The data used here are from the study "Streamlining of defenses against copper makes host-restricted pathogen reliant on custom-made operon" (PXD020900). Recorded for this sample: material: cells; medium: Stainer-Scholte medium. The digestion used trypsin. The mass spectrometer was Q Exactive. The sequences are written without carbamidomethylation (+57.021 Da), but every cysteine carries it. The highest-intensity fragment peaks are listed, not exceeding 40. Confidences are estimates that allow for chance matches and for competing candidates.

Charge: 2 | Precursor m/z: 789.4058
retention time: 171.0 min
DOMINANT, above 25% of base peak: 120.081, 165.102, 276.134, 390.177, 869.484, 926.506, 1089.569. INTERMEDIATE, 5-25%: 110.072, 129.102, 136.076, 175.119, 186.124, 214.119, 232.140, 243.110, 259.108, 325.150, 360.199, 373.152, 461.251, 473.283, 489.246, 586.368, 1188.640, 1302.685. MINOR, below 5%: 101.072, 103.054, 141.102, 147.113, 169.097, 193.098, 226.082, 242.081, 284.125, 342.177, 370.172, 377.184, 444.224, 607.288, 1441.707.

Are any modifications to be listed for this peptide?
Modifications to report: none.

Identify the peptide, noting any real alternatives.
* FQNVYGPGEILGAGR: high, 99%

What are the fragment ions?
mz,ion
120.081,F immonium
1089.569,y11
276.134,b2
926.506,y10
390.177,b3
869.484,y9
1302.685,y13
136.076,Y immonium
259.108,b2-NH3
186.124,int. NV-CO
360.199,y4
175.119,y1
214.119,int. NV
461.251,a4
1188.640,y12
243.110,int. QN
586.368,y6
473.283,y5
489.246,b4
232.140,y2
373.152,b3-NH3
101.072,Q immonium
284.125,int. PGE
377.184,int. NVY
342.177,int. QNV